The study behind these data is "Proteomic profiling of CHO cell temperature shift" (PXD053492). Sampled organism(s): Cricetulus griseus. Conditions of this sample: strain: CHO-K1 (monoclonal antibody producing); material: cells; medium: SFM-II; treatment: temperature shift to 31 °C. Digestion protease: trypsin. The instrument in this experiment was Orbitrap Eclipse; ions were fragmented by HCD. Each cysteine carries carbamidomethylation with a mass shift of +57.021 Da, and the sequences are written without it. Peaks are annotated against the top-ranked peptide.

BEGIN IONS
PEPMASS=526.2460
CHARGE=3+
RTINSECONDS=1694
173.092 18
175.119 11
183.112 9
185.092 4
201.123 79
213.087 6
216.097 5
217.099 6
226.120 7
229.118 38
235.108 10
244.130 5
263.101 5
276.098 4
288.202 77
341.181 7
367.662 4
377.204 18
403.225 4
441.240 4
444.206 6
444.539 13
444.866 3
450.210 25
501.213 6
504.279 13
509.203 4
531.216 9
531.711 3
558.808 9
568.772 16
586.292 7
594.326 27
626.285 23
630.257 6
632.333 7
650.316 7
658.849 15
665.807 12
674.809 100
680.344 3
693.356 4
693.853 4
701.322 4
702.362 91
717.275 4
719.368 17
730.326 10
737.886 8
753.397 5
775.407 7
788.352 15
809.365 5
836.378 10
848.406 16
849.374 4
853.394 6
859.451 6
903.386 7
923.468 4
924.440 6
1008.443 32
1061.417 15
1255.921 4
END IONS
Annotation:
- 674.809: y11++
- 201.123: a2
- 288.202: y2
- 229.118: b2
- 1008.443: y8
- 450.210: y11+++
- 626.285: y10++
- 719.368: y6
- 848.406: y7
- 568.772: y9++
- 504.279: y4
- 665.807: y11-H2O++
- 175.119: y1
- 730.326: y12-H2O++
- 341.181: PDK internal
- 632.333: y5
- 213.087: PD internal
- 501.213: PDKC internal
- 630.257: PDKCE internal
- 244.130: y4-NH3++
- 216.097: SQ internal
- 403.225: y3
- 185.092: PD-CO internal
Proposed peptide: VEPDKCESQTDIR
Match probability: 99%
Also possible: none close
Modified residues: only the fixed ones
Formula: C63H105N19O26S
Calculated monoisotopic mass: 1575.7199 Da
Mass error: -2.4 ppm
Intensity explained: 56%
Bonds covered: 11 of 12
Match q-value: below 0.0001
Measured neutral mass: 1575.716 Da
Residues the ladder does not order: V1-E2